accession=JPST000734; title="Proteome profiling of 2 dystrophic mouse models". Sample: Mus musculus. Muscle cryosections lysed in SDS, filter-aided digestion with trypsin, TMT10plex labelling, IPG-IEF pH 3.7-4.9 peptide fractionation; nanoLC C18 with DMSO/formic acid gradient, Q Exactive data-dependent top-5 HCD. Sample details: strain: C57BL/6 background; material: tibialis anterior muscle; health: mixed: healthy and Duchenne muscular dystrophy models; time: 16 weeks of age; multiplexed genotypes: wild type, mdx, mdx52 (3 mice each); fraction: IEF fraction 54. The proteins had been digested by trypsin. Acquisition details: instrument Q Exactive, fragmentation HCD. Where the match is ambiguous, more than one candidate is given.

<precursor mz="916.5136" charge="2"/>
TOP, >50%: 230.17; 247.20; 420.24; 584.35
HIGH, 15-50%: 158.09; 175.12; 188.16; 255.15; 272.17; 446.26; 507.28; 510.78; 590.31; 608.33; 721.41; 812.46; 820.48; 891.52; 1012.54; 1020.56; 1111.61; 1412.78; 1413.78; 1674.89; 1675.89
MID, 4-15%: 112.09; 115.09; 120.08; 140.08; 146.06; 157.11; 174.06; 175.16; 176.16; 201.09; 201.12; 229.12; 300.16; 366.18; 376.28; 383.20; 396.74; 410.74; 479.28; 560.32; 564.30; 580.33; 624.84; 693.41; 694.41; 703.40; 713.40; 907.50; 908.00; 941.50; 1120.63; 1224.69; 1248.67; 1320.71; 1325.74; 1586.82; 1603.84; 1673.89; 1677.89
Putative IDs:
  [+229.1629]-W[+3.9949]STLVAEVEALQPR [probable]
PTMs: a TMT 6/10/11-plex tag on the N-terminus and oxidation to kynurenine on W1; Molecular formula: C79[13C]4H135N20[15N]O25; Calculated monoisotopic mass: 1831.0043 Da; Error: +4.6 ppm; From protein: Utrophin (Utrn, E9Q6R7); Protein positions: 2065-2078; Order taken from the database: A10-Q12
Peak identities: 112.09 R-NH3 immonium, 157.11 y1-H2O+, 158.09 y1-NH3+, 175.12 y1+, 201.09 int. AE, 201.12 int. EV-CO, 229.12 int. EV, 230.17 cleaved tag, 255.15 y2-NH3+, 272.17 y2+, 300.16 int. VAE, 383.20 y3-NH3+, 420.24 b1+, 479.28 a2+, 507.28 b2+, 580.33 a3+, 584.35 y5+, 590.31 b3-H2O+, 608.33 b3+, 693.41 a4+, 703.40 b4-H2O+, 713.40 y6+, 721.41 b4+, 812.46 y7+, 820.48 b5+, 891.52 b6+, 907.50 parent-H2O++, 908.00 parent-NH3++, 941.50 y8+, 1012.54 y9+, 1020.56 b7+, 1111.61 y10+, 1224.69 y11+, 1248.67 b9+, 1325.74 y12+, 1412.78 y13+, 1413.78 y13+ 13C